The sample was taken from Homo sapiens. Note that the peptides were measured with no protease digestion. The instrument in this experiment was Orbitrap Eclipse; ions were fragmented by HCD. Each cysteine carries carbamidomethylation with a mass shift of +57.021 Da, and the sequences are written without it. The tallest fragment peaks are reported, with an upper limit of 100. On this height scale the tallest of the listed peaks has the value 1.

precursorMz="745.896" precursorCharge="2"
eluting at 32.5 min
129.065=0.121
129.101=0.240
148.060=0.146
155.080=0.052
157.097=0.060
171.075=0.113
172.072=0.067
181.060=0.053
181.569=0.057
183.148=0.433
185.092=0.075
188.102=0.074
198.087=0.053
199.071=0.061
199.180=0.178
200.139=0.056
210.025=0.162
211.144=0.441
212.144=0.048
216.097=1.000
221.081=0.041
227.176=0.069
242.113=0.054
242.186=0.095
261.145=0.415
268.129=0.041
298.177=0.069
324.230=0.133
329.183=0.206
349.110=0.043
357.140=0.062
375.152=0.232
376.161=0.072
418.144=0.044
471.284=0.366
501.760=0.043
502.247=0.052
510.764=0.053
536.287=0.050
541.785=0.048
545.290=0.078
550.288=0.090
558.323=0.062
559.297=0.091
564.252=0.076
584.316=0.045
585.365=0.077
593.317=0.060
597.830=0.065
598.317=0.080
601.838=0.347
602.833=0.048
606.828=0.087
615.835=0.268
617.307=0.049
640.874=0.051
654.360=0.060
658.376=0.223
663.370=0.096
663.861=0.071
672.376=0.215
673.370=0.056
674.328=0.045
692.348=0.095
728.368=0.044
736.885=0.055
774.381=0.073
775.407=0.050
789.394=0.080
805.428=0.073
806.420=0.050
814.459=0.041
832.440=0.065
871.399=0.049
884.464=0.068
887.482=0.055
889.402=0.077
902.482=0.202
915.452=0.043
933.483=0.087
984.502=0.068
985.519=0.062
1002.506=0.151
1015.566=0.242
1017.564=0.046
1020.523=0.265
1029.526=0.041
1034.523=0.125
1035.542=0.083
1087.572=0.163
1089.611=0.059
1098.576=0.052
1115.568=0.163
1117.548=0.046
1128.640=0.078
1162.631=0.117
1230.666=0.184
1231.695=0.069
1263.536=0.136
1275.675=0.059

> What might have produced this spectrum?
  TNLKKCSTSPLLE, 0.99

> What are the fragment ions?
{"148.060": "y1+", "261.145": "y2+", "471.284": "y4+", "558.323": "y5+", "1034.523": "y9+", "1162.631": "y10+", "1275.675": "y11+", "216.097": "b2+", "329.183": "b3+", "585.365": "b5+", "832.440": "b7+", "933.483": "b8+", "1020.523": "b9+", "510.764": "b9++", "1117.548": "b10+", "559.297": "b10++", "1230.666": "b11+", "615.835": "b11++", "672.376": "b12++", "198.087": "b2-H2O+", "199.071": "b2-NH3+", "728.368": "b6-NH3+", "1002.506": "b9-H2O+", "501.760": "b9-H2O++", "502.247": "b9-NH3++", "550.288": "b10-H2O++", "606.828": "b11-H2O++", "663.370": "b12-H2O++", "663.861": "b12-NH3++", "188.102": "a2+", "736.885": "p-H2O++", "157.097": "internal SP-CO", "183.148": "internal PL-CO", "185.092": "internal SP", "199.180": "internal LL-CO", "211.144": "internal PL", "227.176": "internal LL", "242.186": "internal LK", "298.177": "internal SPL", "324.230": "internal PLL", "212.144": "internal PL isotope"}